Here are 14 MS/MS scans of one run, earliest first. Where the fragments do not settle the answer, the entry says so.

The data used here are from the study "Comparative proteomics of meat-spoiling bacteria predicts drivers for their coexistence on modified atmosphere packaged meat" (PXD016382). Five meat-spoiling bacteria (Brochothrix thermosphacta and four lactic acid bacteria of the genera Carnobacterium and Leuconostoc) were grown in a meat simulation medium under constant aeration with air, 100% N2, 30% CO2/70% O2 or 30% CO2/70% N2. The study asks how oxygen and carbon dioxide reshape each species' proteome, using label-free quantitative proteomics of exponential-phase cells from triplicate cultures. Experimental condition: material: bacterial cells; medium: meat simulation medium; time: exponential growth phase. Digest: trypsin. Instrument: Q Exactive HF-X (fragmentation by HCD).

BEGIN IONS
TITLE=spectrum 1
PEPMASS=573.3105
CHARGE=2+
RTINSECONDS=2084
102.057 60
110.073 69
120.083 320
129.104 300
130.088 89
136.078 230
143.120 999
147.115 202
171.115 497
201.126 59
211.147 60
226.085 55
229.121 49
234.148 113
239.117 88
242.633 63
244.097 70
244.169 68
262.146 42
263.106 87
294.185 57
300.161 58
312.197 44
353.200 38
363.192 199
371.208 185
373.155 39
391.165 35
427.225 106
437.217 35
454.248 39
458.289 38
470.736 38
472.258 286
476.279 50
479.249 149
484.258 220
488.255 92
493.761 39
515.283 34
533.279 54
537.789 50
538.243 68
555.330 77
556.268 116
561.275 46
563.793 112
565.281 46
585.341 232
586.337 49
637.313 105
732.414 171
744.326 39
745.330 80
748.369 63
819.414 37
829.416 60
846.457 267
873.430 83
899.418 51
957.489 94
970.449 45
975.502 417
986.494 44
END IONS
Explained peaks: y1 +K at 147.115 | y2 +S at 234.148 | y3 +H at 371.208 | y4 +T at 472.258 | y5 +I at 585.341 | y6 +F at 732.414 | y7 +N at 846.457 | y8 +E at 975.502 | y8²⁺ at 488.255 | y9²⁺ +V at 537.789 | b2 +AV at 171.115 | b3 +E at 300.161 | b5 +NF at 561.275 | y1-H2O at 129.104 | y1-NH3 at 130.088 | y3-H2O at 353.200 | y4-H2O at 454.248 | y8-H2O at 957.489 | y8-H2O²⁺ at 479.249 | a2 at 143.120 | a5 at 533.279 | int. VE-CO at 201.126 | int. EN-H2O at 226.085 | int. VE at 229.121 | int. TH at 239.117 | int. EN at 244.097 | int. ENF-H2O at 373.155 | int. ENF at 391.165 | imm(E) at 102.057 | imm(H) at 110.073 | imm(F) at 120.083
First choice: AVENFITHSK (very strong)
Calculated monoisotopic mass: 1144.5877 Da
Species: Carnobacterium maltaromaticum

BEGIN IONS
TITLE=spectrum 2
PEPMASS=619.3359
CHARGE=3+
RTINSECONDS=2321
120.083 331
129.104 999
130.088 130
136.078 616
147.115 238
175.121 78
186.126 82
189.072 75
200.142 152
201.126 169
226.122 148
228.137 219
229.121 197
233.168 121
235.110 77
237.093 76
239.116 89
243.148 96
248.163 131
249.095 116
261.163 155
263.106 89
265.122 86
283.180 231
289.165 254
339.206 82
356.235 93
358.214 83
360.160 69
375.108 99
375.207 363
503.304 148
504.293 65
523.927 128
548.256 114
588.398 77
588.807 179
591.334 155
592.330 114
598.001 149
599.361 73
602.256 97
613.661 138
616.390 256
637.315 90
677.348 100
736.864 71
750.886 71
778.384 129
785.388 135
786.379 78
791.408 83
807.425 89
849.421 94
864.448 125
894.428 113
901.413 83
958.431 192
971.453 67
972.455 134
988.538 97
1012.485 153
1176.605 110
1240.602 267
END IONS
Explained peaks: y1 +K at 147.115 | y2 +T at 248.163 | y6 at 786.379 | y7 +D at 901.413 | y8 +G at 958.431 | y11 +PGK at 1240.602 | y12²⁺ +I at 677.348 | y13²⁺ +F at 750.886 | y14²⁺ +I at 807.425 | y15²⁺ +N at 864.448 | b2 +KN at 243.148 | b3 +I at 356.235 | b4 +F at 503.304 | b5 +I at 616.390 | y1-H2O at 129.104 | y1-NH3 at 130.088 | y8-CH4SO at 894.428 | y11-CH4SO at 1176.605 | b2-NH3 at 226.122 | b3-NH3 at 339.206 | b5-NH3 at 599.361 | a5 at 588.398 | prec-CH4SO³⁺ at 598.001 | prec-NH3³⁺ at 613.661 | int. PGK at 283.180 | int. NIF at 375.207 | imm(F) at 120.083 | imm(Y) at 136.078
First choice: KNIFIPGKGDVM[Oxidation]EYTK (very strong)
Calculated monoisotopic mass: 1854.9550 Da
Species: Carnobacterium maltaromaticum

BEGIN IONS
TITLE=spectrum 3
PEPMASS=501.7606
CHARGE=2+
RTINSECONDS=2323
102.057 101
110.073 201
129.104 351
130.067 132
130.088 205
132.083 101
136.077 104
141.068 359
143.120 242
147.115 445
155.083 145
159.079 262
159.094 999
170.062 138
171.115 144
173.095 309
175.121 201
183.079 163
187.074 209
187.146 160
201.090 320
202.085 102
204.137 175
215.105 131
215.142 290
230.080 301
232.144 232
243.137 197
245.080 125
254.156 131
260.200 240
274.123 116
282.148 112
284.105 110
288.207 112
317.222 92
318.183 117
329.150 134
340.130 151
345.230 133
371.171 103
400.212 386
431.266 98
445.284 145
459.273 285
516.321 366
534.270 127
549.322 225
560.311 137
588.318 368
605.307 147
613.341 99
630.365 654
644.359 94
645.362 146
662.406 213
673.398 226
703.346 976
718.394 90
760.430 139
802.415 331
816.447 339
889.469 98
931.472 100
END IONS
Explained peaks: y1 +K at 147.115 | y2 +L at 260.200 | y4 +NA at 445.284 | y5 +A at 516.321 | y6 +N at 630.365 | y7 +W at 816.447 | y8 +D at 931.472 | b2 +AD at 187.074 | y1-H2O at 129.104 | y1-NH3 at 130.088 | y6-NH3 at 613.341 | y7-NH3²⁺ at 400.212 | a2 at 159.079 | int. NANA at 371.171 | imm(W) at 159.094
First choice: ADWNANALK (very strong)
Calculated monoisotopic mass: 1001.4930 Da
Species: Carnobacterium divergens

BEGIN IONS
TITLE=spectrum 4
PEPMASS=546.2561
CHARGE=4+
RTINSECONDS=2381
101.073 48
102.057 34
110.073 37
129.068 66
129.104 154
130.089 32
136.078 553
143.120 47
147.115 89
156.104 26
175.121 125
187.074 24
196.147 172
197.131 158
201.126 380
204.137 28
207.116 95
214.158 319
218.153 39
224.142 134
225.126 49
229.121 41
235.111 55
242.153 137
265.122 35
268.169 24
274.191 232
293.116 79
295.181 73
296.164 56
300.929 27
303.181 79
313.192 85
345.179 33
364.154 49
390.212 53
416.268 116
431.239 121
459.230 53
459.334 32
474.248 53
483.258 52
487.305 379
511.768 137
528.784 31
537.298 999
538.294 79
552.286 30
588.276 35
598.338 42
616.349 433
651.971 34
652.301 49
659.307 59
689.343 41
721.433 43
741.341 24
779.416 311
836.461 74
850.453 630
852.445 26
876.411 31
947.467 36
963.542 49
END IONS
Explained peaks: y1 +R at 175.121 | y2 +V at 274.191 | y4 +YD at 552.286 | y5 +H at 689.343 | y5²⁺ at 345.179 | y10²⁺ at 659.307 | y15³⁺ at 651.971 | b2 +DI at 229.121 | a2 at 201.126 | imm(E) at 102.057 | imm(H) at 110.073 | imm(Y) at 136.078 | y15³⁺+i at 652.301
First choice: DITDKEYYTNSYHYDVR (strong)
Calculated monoisotopic mass: 2180.9651 Da
Species: Carnobacterium maltaromaticum

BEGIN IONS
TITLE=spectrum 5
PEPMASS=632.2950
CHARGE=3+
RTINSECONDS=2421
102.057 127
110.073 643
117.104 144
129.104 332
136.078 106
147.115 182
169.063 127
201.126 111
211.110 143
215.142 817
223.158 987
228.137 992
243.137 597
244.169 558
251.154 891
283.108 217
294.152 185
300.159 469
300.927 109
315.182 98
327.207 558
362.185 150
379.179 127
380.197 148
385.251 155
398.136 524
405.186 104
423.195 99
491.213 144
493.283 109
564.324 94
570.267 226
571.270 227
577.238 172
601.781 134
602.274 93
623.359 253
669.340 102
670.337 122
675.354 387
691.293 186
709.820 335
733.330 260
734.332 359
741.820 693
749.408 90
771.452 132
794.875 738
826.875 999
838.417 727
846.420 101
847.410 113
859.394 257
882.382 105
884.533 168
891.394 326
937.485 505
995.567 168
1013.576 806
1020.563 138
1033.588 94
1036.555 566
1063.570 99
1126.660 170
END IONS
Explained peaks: y3 +GM[Oxidation]R at 379.179 | y8²⁺ at 491.213 | y10²⁺ +GD at 577.238 | y12²⁺ +DL at 691.293 | y13²⁺ +T at 741.820 | y15²⁺ +GI at 826.875 | y16²⁺ +E at 891.394 | b2 +IE at 243.137 | b3 +G at 300.159 | y3-CH4SO at 315.182 | y13-CH4SO²⁺ at 709.820 | y15-CH4SO²⁺ at 794.875 | y16-CH4SO²⁺ at 859.394 | y16-H2O²⁺ at 882.382 | a2 at 215.142 | imm(E) at 102.057
First choice: IEGITDLGDESDRDGM[Oxidation]R (very strong)
Calculated monoisotopic mass: 1893.8374 Da
Species: Carnobacterium maltaromaticum
Further peaks fit a co-eluting peptide: HIELAANIGTPK (2+, m/z 632.37): y1 at 147.115 | y2 at 244.169 | b2 at 251.154 | b3 at 380.197 | b4 at 493.283 | b5 at 564.324 | b7 at 749.408 | y9 at 884.533 | y10 at 1013.576 | b10 at 1020.563 | y11 at 1126.660

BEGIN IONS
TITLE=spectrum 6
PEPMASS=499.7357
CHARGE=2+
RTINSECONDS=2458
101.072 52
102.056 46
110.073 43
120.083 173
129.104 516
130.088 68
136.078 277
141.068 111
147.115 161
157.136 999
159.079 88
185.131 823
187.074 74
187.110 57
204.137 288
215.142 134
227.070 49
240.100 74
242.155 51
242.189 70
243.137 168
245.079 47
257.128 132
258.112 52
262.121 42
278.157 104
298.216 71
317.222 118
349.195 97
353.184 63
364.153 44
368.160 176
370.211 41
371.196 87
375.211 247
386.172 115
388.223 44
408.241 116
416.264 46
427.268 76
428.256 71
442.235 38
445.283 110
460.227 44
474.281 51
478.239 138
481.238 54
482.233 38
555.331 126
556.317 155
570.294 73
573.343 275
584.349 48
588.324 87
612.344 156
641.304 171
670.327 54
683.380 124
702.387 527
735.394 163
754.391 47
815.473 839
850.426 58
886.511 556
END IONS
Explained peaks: y1 +K at 147.115 | y2 +M at 278.157 | y3 +A at 349.195 | y4 +E at 478.239 | y5 +Y at 641.304 | y6 +L at 754.391 | b2 +ED at 245.079 | y1-H2O at 129.104 | y1-NH3 at 130.088 | y4-H2O at 460.227 | b2-H2O at 227.070 | a1 at 102.056 | imm(Y) at 136.078
First choice: EDLYEAMK (strong)
Calculated monoisotopic mass: 997.4426 Da
Species: Carnobacterium maltaromaticum
Further peaks fit a co-eluting peptide: LALEQQLKG (2+, m/z 500.30): b2 at 185.131 | y2 at 204.137 | b3 at 298.216 | y3 at 317.222 | y4 at 445.283 | y5 at 573.343 | b6 at 683.380 | y6 at 702.387 | y7 at 815.473 | y8 at 886.511

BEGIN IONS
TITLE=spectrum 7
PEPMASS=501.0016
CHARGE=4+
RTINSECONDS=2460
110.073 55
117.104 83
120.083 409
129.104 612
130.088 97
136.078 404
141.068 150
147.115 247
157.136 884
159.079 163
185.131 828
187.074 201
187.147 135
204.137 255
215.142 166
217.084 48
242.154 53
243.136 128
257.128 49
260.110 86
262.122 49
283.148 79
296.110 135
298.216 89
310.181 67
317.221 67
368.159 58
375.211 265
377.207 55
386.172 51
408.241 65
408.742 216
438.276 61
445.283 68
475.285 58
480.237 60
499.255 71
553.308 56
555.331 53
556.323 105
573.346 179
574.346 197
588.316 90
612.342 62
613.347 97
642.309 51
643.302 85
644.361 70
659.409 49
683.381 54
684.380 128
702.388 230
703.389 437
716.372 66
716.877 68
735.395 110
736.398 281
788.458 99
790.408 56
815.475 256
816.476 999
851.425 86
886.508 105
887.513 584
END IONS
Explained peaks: none
First choice: no reliable match

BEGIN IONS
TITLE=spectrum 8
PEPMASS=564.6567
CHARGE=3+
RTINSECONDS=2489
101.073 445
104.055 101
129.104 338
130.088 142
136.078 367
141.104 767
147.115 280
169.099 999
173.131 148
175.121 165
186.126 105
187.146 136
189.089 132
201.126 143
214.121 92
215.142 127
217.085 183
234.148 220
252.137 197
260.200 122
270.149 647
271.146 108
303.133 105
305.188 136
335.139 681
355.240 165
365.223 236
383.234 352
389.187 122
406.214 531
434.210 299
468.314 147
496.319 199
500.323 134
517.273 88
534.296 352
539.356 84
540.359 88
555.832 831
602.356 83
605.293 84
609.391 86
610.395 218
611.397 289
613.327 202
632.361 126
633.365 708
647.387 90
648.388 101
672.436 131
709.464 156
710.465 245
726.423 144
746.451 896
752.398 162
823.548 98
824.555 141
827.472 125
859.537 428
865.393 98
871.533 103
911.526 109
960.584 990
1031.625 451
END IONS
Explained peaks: y1 +K at 147.115 | y5 at 613.327 | y6 +L at 726.423 | y7 +T at 827.472 | y11²⁺ at 632.361 | b7 at 752.398 | y1-H2O at 129.104 | y1-NH3 at 130.088
First choice: KVSNPPELTLLSHEK (strong)
Calculated monoisotopic mass: 1690.9254 Da
Species: Carnobacterium maltaromaticum

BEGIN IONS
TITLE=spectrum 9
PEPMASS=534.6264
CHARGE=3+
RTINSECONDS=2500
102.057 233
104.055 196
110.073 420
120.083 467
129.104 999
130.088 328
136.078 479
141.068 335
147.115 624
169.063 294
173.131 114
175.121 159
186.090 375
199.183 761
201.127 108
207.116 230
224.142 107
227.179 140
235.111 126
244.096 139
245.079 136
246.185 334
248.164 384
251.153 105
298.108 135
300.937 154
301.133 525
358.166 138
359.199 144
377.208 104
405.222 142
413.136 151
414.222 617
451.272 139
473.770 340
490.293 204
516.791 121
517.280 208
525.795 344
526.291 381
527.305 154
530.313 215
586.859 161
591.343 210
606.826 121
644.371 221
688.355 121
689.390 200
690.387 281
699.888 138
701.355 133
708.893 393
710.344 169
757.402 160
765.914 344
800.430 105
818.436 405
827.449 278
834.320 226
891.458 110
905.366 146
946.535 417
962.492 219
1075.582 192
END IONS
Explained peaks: y1 +K at 147.115 | y2 +V at 246.185 | y6 at 689.390 | y7 +E at 818.436 | y8 +K at 946.535 | y8²⁺ at 473.770 | y9²⁺ +I at 530.313 | y10²⁺ +L at 586.859 | y11²⁺ +D at 644.371 | y12²⁺ +E at 708.893 | y13²⁺ +N at 765.914 | b2 +AN at 186.090 | y1-H2O at 129.104 | y1-NH3 at 130.088 | y7-H2O at 800.430 | y12-H2O²⁺ at 699.888 | y13-NH3²⁺ at 757.402 | b2-NH3 at 169.063 | b3-NH3 at 298.108 | b4-NH3 at 413.136 | int. EDL at 358.166 | imm(E) at 102.057
First choice: ANEDLIKESNEIVK (very strong)
Calculated monoisotopic mass: 1600.8308 Da
Species: Carnobacterium maltaromaticum

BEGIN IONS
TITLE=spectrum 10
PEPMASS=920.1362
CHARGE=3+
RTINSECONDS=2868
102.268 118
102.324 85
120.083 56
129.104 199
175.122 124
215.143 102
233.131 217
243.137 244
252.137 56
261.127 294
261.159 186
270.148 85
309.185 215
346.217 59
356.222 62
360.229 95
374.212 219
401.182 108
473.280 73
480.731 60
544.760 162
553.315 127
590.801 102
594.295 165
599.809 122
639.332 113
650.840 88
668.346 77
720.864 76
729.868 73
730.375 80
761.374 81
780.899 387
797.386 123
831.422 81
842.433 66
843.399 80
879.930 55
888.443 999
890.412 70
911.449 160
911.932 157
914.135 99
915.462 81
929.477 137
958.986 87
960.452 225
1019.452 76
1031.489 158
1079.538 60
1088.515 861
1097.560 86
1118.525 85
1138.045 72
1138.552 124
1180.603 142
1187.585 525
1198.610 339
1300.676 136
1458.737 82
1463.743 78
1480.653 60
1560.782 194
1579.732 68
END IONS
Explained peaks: y1 +R at 175.122 | y4 +SYK at 553.315 | y5 +D at 668.346 | y6 +E at 797.386 | y7 +Y at 960.452 | y7²⁺ at 480.731 | y8 +A at 1031.489 | y9 +G at 1088.515 | y9²⁺ at 544.760 | y10 +V at 1187.585 | y10²⁺ at 594.295 | y11 +I at 1300.676 | y11²⁺ at 650.840 | y12 +Y at 1463.743 | y13 +P at 1560.782 | y13²⁺ at 780.899 | y14²⁺ +T at 831.422 | y16²⁺ +PA at 915.462 | y17²⁺ +S at 958.986 | y20²⁺ +NED at 1138.045 | b2 +EL at 243.137 | b3 +I at 356.222 | b7 at 842.433 | b8 +S at 929.477 | b10 +PA at 1097.560 | b11 +T at 1198.610 | b11²⁺ at 599.809 | b13 +PY at 1458.737 | b13²⁺ at 729.868 | b8-H2O at 911.449 | b11-H2O at 1180.603 | b11-H2O²⁺ at 590.801 | b12-H2O²⁺ at 639.332 | b13-H2O²⁺ at 720.864 | b21-NH3²⁺ at 1138.552 | a2 at 215.143 | prec-H2O³⁺ at 914.135 | int. PY-CO at 233.131 | int. PAT-H2O at 252.137 | int. PY at 261.127 | int. PAT at 270.148 | int. PYI at 374.212 | int. PYIV at 473.280 | b13²⁺+i at 730.375
First choice: ELIKNEDSPATPYIVGAYEDSYKR (very strong)
Calculated monoisotopic mass: 2757.3497 Da
Species: Carnobacterium maltaromaticum
Further peaks fit a co-eluting peptide: REDNFVEEVM[Oxidation]SQVNK (2+, m/z 920.44): y2 at 261.159 | y3 at 360.229 | b3 at 401.182 | b7 at 890.412 | b8 at 1019.452 | b9 at 1118.525 | b12 at 1480.653 | b13 at 1579.732

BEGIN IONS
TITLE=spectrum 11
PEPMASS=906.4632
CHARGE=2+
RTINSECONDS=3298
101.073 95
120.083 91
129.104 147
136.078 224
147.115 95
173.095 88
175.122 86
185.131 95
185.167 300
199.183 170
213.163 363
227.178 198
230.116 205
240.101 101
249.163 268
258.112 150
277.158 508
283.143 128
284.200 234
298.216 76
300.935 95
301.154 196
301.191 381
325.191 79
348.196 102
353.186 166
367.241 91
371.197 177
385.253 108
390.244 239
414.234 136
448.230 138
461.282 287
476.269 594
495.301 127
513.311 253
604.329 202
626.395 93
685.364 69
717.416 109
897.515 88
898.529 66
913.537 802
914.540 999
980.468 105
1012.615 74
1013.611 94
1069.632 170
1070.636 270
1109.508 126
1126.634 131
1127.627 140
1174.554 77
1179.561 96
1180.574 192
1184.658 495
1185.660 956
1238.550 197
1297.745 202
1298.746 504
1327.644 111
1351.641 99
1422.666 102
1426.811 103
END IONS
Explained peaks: y1 +K at 147.115 | y3 +PG at 301.191 | y4 +M[Oxidation] at 448.230 | y9 at 980.468 | y10 +E at 1109.508 | y11 +E at 1238.550 | y12 +I at 1351.641 | y13 +A at 1422.666 | b2 +YL at 277.158 | b3 +I at 390.244 | b4 +A at 461.282 | y1-H2O at 129.104 | y11-CH4SO at 1174.554 | a2 at 249.163 | int. LIA at 298.216 | imm(F) at 120.083 | imm(Y) at 136.078
First choice: YLIAIEEGNFDVM[Oxidation]PGK (very strong)
Calculated monoisotopic mass: 1810.8811 Da
Further peaks fit a co-eluting peptide: VIATQINGVPVIQPGFR (2+, m/z 905.04): y1 at 175.122 | b2 at 213.163 | b3 at 284.200 | b4 at 385.253 | y4 at 476.269 | b5 at 513.311 | y5 at 604.329 | b6 at 626.395 | y6 at 717.416 | y8 at 913.537 | y10 at 1069.632

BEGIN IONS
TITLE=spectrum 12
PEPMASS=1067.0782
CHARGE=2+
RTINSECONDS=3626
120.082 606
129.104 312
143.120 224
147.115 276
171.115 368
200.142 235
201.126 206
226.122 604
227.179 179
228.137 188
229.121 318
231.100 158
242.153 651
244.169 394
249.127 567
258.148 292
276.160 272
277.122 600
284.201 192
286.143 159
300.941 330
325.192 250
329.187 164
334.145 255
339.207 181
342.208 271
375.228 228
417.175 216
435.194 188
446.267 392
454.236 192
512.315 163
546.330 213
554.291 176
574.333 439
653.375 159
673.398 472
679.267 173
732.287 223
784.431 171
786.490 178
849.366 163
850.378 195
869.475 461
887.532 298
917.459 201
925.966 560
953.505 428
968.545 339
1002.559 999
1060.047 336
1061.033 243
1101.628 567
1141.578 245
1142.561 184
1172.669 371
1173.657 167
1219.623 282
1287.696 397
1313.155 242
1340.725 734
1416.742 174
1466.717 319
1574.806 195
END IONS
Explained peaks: y1 +K at 147.115 | y16²⁺ at 953.505 | b2 +NL at 228.137 | b3 +P at 325.192 | a2 at 200.142
First choice: NLPQIDTYTQEILDLQTK (weak)

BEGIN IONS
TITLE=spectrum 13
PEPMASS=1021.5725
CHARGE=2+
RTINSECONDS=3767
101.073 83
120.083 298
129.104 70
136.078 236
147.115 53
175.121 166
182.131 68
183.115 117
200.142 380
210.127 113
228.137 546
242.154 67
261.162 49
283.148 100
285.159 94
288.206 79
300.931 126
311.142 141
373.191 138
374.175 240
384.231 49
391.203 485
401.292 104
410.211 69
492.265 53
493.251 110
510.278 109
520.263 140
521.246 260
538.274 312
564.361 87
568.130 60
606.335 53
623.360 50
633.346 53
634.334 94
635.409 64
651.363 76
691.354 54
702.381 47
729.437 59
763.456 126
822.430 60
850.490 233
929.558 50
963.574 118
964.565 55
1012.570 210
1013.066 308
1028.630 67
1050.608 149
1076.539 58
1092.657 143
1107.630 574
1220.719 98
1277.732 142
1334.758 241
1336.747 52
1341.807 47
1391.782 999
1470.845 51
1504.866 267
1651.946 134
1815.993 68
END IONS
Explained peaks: y1 +R at 175.121 | y2 +I at 288.206 | y3 +L at 401.292 | y4 +Y at 564.361 | y7 +GAA at 763.456 | y8 +S at 850.490 | y9 +L at 963.574 | y10 +S at 1050.608 | y11 +G at 1107.630 | y12 +I at 1220.719 | y13 +G at 1277.732 | y14 +G at 1334.758 | y15 +G at 1391.782 | y16 +I at 1504.866 | y17 +F at 1651.946 | b2 +QV at 228.137 | b3 +Y at 391.203 | b4 +F at 538.274 | b5 +I at 651.363 | b8 +GGG at 822.430 | b2-H2O at 210.127 | b3-H2O at 373.191 | b3-NH3 at 374.175 | b4-H2O at 520.263 | b4-NH3 at 521.246 | b5-H2O at 633.346 | b5-NH3 at 634.334 | b6-NH3 at 691.354 | a1 at 101.073 | a2 at 200.142 | a4 at 510.278 | a5 at 623.360 | prec-H2O²⁺ at 1012.570 | prec-NH3²⁺ at 1013.066 | int. FI at 261.162 | int. YF-CO at 283.148 | int. IGGG at 285.159 | int. YF at 311.142 | int. VYF at 410.211 | imm(F) at 120.083 | imm(Y) at 136.078
First choice: QVYFIGGGIGSLSGAAYLIR (very strong)
Calculated monoisotopic mass: 2041.0997 Da
Species: Carnobacterium maltaromaticum

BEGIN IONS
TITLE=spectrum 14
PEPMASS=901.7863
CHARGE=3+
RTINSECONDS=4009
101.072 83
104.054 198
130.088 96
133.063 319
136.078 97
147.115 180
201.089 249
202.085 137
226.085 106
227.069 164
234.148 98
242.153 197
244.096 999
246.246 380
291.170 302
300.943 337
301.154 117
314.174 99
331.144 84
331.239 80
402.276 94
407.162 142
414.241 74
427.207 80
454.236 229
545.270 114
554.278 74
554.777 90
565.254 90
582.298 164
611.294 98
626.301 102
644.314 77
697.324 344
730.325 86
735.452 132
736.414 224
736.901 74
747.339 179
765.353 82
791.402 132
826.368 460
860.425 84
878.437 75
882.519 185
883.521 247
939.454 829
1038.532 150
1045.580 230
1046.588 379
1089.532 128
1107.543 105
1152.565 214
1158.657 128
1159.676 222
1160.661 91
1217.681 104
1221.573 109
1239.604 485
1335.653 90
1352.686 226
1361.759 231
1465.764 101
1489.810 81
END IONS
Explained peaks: y1 +K at 147.115 | y2 +S at 234.148 | y3 +G at 291.170 | y4 +Y at 454.236 | y5 +Q at 582.298 | y6 +D at 697.324 | y7 +E at 826.368 | y8 +L at 939.454 | y9 +V at 1038.532 | y10 +N at 1152.565 | y11 +S at 1239.604 | y12 +L at 1352.686 | y13 +L at 1465.764 | b2 +DQ at 244.096 | b3 +Y at 407.162 | b7 at 765.353 | b8 +L at 878.437 | b10 +QT at 1107.543 | y1-NH3 at 130.088 | y11-H2O²⁺ at 611.294 | y12-NH3 at 1335.653 | b2-H2O at 226.085 | b2-NH3 at 227.069 | b7-H2O at 747.339 | b8-H2O at 860.425 | b10-H2O at 1089.532 | b11-NH3 at 1221.573 | int. SN at 202.085 | int. LQ at 242.153 | int. SNV at 301.154 | int. LSNV at 414.241 | imm(Q) at 101.072 | imm(M) at 104.054 | imm(Y) at 136.078
First choice: DQYGTTVLQTMLLSNVLEDQYGSK (very strong)
Calculated monoisotopic mass: 2702.3109 Da
Species: Carnobacterium maltaromaticum